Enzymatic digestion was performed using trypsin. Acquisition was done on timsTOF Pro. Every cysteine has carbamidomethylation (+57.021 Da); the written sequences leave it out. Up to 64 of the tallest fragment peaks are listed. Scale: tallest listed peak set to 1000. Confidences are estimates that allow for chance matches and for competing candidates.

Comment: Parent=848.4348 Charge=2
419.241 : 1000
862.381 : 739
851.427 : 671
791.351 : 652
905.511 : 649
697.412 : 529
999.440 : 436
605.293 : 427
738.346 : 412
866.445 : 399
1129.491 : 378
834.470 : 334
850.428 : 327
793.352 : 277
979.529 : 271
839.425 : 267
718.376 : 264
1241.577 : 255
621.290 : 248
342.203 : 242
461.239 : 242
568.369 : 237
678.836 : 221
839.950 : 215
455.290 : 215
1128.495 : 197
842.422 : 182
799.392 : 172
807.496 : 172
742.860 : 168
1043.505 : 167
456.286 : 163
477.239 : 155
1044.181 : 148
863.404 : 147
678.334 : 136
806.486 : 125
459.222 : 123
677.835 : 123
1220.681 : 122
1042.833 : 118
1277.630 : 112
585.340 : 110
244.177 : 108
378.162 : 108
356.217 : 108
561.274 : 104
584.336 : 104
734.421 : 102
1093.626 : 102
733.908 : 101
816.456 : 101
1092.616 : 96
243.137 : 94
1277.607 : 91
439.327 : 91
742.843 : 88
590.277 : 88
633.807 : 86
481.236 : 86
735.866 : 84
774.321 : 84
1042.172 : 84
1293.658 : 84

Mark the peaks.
{"y3 +PFR": 419.241, "y6 +PCD": 791.351, "y7 +A": 862.381, "y8 +H": 999.440, "y9 +E": 1128.495, "y10 +I": 1241.577, "y10++": 621.290, "y11++ +L": 677.835, "b3 +VLE": 342.203, "b4 +L": 455.290, "b5 +I": 568.369, "b6 +E": 697.412, "b7 +H": 834.470, "b8 +A": 905.511, "b11 +PCD": 1277.630, "y6-NH3": 774.321, "b7-H2O": 816.456, "b12-H2O++": 678.836, "precursor-H2O++": 839.425, "internal LEL": 356.217, "y11++ isotope": 678.334}

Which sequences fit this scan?
VLELIEHAPCDPFR (confident, 99%)
Apparently also in the isolation window: ETFVQIIKPSMEFK, charge 2, m/z 848.96; its peaks: b5 605.293, b6 718.376, y6 738.346, y7 866.445, y8 979.529, y9 1092.616